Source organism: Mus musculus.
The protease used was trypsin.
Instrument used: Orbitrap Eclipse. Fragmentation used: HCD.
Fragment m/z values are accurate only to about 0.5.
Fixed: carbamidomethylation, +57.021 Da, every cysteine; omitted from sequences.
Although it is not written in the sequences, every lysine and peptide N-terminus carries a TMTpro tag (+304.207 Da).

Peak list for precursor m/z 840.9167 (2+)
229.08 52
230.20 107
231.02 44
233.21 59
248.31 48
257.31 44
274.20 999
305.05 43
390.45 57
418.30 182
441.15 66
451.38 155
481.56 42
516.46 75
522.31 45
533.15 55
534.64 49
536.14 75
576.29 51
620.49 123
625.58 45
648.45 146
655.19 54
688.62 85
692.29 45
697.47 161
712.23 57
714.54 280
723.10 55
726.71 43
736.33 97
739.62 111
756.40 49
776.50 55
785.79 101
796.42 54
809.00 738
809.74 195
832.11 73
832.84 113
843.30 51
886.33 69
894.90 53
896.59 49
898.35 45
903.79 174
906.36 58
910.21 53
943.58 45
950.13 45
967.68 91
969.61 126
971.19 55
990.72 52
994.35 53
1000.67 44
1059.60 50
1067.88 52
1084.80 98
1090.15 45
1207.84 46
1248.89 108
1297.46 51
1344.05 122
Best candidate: IDDM[Oxidation]TAPPMDVR
Posterior probability: 0.99
PTMs: oxidation on M4
Elemental formula: C64[13C]7H118N16[15N]2O24S2
Precursor mass error: +0.3 ppm
Backbone bonds with an ion: 5 of 11
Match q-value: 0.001
Protein's organism: Mus musculus
Assignments: 257.31 -> y_2-NH3, 274.20 -> y_2, 390.45 -> a_1, 418.30 -> b_1, 620.49 -> a_3, 648.45 -> b_3, 697.47 -> y_6-NH3, 714.54 -> y_6, 832.11 -> precursor-H2O(2+), 832.84 -> precursor-NH3(2+), 896.59 -> b_5, 967.68 -> b_6